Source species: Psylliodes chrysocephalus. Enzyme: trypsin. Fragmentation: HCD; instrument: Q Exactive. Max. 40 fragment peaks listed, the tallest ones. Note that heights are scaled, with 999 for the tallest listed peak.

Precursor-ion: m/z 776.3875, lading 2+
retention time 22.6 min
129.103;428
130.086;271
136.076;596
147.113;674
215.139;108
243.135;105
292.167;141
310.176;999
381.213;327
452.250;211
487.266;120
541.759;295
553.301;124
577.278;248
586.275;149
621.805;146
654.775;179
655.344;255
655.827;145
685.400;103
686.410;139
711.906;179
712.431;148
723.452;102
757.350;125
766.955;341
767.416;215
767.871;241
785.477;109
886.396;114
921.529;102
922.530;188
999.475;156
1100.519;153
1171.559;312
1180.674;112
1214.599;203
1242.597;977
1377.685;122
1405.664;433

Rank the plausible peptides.
LENERDELTAAYK
ID confidence: confident, 99%

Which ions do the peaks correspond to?
y1-H2O 129.103
y1-NH3 130.086
immonium Y 136.076
y1 147.113
a2 215.139
b2 243.135
y2-H2O 292.167
y2 310.176
y3 381.213
y4 452.250
b9-H2O²⁺ 541.759
y5 553.301
b10-H2O²⁺ 577.278
b10²⁺ 586.275
b11²⁺ 621.805
b6 757.350
prec-NH3²⁺ 767.871
b7 886.396
b8 999.475
b9 1100.519
b10 1171.559
a11 1214.599
b11 1242.597
b12 1405.664

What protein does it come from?
Paramyosin (PSYICH_LOCUS13448, A0A9P0GES1), residues 461 to 473.

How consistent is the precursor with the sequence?
The expected m/z is 776.3861, making the error +1.8 ppm.